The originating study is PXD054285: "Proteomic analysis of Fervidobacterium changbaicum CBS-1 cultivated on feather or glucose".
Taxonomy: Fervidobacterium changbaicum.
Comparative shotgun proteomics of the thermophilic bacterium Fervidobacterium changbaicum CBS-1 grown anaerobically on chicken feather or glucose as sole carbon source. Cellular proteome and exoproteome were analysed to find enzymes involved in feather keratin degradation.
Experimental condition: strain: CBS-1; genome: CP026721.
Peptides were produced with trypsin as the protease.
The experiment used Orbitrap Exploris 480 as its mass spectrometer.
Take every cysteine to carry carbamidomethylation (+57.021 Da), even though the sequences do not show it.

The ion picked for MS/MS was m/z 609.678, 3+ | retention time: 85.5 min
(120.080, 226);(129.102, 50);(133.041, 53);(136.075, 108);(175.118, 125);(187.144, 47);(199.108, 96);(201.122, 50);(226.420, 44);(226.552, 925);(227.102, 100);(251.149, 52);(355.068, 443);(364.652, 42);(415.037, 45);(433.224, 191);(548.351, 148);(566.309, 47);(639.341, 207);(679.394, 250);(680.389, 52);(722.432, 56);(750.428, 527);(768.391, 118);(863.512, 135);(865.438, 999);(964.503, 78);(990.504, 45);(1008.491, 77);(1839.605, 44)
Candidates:
#1 HLLLAMAIVPETTVYR 99%
Formula: C84H139N21O22S; Explained intensity: 61%; Bond coverage: 9 of 15; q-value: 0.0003; Measured neutral mass: 1826.012 Da; Specificity: one end was not made by the enzyme
Annotated peaks:
(120.080, 226) n/a;(129.102, 50) n/a;(133.041, 53) n/a;(136.075, 108) imm. Y;(175.118, 125) y1;(187.144, 47) n/a;(199.108, 96) int. PE-CO;(201.122, 50) int. TV;(226.420, 44) n/a;(226.552, 925) n/a;(227.102, 100) int. PE;(251.149, 52) b2;(355.068, 443) n/a;(364.652, 42) n/a;(415.037, 45) n/a;(433.224, 191) y7^2;(548.351, 148) b5;(566.309, 47) y10-NH3^2;(639.341, 207) y5;(679.394, 250) b6;(680.389, 52) n/a;(722.432, 56) a7;(750.428, 527) b7;(768.391, 118) y6;(863.512, 135) b8;(865.438, 999) y7;(964.503, 78) y8;(990.504, 45) n/a;(1008.491, 77) n/a;(1839.605, 44) n/a